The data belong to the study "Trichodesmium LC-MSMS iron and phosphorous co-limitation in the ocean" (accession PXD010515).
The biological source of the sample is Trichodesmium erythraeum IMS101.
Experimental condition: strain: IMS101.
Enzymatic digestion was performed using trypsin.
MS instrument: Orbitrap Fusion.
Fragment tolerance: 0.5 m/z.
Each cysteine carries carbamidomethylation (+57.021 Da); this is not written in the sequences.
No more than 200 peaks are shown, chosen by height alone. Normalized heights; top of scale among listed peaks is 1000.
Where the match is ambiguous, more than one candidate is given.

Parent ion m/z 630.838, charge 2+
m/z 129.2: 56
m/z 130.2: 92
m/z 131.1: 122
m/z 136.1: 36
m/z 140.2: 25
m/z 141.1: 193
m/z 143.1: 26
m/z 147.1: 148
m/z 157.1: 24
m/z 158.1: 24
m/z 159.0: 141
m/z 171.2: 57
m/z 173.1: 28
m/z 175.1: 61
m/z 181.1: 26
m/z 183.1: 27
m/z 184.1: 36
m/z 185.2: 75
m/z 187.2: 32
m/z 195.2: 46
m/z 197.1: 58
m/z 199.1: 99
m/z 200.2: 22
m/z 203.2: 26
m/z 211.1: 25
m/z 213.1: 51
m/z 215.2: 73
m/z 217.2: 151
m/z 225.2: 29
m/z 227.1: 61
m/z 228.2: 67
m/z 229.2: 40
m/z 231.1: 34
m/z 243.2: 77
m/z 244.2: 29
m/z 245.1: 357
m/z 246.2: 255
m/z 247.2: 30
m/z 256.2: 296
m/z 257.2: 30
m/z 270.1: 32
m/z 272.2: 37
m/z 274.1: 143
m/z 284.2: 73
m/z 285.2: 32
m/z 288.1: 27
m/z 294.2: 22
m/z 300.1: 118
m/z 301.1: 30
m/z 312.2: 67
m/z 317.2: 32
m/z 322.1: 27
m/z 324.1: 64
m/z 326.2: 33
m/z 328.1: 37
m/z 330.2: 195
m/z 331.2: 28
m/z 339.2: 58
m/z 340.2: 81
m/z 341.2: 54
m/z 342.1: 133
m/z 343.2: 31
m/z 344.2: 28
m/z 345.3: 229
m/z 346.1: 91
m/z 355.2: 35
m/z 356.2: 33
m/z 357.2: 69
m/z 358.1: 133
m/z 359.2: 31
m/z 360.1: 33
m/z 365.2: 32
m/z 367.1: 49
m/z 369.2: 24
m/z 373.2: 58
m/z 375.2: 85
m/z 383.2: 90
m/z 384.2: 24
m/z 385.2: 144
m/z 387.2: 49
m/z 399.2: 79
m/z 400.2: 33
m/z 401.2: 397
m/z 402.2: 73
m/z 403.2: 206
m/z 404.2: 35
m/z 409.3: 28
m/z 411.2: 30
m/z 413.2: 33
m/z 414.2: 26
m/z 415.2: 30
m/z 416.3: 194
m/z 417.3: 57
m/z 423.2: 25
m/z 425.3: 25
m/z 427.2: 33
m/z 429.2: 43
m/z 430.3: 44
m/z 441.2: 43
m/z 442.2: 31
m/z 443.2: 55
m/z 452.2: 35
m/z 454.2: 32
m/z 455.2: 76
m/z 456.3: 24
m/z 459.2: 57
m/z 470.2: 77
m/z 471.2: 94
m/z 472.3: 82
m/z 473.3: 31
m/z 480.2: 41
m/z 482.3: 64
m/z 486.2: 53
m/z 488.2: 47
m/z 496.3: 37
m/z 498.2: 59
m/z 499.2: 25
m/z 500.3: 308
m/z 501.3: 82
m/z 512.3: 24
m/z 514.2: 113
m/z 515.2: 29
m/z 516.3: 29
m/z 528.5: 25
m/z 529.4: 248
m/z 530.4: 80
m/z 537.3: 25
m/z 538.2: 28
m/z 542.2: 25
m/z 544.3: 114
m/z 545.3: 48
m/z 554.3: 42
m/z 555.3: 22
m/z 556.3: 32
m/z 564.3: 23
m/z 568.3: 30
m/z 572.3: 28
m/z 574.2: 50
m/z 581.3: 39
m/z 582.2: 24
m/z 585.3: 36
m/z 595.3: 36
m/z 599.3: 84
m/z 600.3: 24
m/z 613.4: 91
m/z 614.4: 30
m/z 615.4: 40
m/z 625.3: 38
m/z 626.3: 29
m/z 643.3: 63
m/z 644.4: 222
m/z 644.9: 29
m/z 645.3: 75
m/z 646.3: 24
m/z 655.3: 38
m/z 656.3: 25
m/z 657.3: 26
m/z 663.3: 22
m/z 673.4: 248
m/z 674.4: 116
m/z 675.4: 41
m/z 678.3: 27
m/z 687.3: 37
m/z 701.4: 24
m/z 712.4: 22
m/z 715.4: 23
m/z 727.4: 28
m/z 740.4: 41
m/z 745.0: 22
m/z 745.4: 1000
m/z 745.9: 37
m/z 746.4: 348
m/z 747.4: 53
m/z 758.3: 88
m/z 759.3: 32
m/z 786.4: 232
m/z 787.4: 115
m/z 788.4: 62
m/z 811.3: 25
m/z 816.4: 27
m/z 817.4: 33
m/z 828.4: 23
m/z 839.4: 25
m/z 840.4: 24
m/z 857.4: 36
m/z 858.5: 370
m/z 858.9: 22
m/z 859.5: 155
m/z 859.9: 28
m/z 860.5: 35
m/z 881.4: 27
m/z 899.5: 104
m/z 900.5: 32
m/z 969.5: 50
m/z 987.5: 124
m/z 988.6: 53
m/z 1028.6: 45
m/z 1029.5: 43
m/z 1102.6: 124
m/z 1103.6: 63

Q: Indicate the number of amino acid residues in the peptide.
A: Length: 12 residues.

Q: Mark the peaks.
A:
147.1  y(1) +K
345.3  y(3) +VV
416.3  y(4) +A
529.4  y(5) +L
644.4  y(6) +D
745.4  y(7) +T
858.5  y(8) +I
987.5  y(9) +E
1102.6  y(10) +D
159.0  b(2) +GT
274.1  b(3) +D
403.2  b(4) +E
727.4  y(7)-H2O
969.5  y(9)-H2O
141.1  b(2)-H2O
256.2  b(3)-H2O
385.2  b(4)-H2O
498.2  b(5)-H2O
599.3  b(6)-H2O
131.1  a(2)
375.2  a(4)
488.2  a(5)
404.2  b(4) isotope
417.3  y(4) isotope
499.2  b(5)-H2O isotope
530.4  y(5) isotope
600.3  b(6)-H2O isotope
988.6  y(9) isotope
1103.6  y(10) isotope

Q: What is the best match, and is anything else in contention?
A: GTDEITDLAVVK
Est. probability: 0.99

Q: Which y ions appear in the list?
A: y1, y3, y4, y5, y6, y7, y8, y9 and y10.